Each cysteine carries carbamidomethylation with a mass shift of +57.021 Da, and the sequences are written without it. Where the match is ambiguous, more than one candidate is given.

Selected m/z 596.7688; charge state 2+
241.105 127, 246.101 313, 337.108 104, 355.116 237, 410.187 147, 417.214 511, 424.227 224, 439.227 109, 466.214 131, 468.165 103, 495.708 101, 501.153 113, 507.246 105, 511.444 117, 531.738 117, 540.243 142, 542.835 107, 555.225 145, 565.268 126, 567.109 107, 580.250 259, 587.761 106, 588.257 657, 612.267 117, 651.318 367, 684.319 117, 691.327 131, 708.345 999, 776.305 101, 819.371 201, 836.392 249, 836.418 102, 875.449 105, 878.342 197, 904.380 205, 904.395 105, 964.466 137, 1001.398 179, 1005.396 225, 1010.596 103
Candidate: (+42.01)-ADQQGPHQNR
Confidence: 0.99
Molecular formula: C47H73N19O18
Precursor mass error: -12.6 ppm
Share of listed intensity explained: 51%
Cleavages seen: 7 of 9
Measured neutral mass: 1191.523 Da
Annotation: 417.214 [y3] | 651.318 [y5] | 708.345 [y6] | 836.418 [y7] | 964.466 [y8] | 540.243 [y9^2] | 904.395 [b8] | 691.327 [y6-NH3] | 819.371 [y7-NH3] | 410.187 [y7-NH3^2] | 531.738 [y9-NH3^2] | 468.165 [b4-NH3] | 1001.398 [b9-NH3] | 587.761 [prec-H2O^2] | 588.257 [prec-NH3^2]

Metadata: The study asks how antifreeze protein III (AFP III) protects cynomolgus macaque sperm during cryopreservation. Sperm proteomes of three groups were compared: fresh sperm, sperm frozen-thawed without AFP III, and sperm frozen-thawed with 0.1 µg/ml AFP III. Digested with trypsin. For these measurements the instrument was timsTOF Pro.